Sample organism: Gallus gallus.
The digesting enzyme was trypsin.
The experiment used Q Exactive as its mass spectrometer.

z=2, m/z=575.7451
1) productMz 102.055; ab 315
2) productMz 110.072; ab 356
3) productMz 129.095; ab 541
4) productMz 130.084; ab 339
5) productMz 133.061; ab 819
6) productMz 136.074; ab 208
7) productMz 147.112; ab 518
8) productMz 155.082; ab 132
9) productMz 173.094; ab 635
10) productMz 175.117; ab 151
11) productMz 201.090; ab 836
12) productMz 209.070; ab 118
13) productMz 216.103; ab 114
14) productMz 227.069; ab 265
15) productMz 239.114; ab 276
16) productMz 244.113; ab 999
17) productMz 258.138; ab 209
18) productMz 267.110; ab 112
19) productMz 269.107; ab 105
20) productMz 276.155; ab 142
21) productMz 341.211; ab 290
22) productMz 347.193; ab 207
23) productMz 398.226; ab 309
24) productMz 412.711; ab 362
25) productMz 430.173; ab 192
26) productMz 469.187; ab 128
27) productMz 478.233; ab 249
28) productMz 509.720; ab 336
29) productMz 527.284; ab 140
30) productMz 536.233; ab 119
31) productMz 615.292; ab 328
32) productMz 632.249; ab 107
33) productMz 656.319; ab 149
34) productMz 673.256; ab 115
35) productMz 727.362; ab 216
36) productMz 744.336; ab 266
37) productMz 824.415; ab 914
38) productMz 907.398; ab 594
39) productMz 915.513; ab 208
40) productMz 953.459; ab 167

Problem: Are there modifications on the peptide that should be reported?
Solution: No modifications to list.

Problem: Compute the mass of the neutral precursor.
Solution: 1149.476 Da, obtained as 2 × (m/z − 1.00728).

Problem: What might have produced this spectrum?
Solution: DQYEHMAEK
Reliability: 0.99
Alternatives: none found

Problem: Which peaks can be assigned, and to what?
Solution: 907.40: y7 | 147.11: y1 | 110.07: imm. H | 130.08: y1-NH3 | 509.72: y8-NH3 2+ | 615.29: y5 | 102.06: imm. E | 744.34: y6 | 227.07: b2-NH3 | 478.23: y4 | 136.07: imm. Y | 347.19: y3 | 430.17: int. YEH | 276.16: y2 | 469.19: int. EHMA | 673.26: b5

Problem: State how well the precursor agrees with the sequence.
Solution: By calculation the m/z is 575.7453, which means an error of -0.4 ppm.

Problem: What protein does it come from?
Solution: Keratin, type I cytoskeletal 19 (KRT19, O93256), residues 268 to 276; it is shared, with other genes numbering 1.

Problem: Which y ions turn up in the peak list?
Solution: y1, y2, y3, y4, y5, y6 and y7.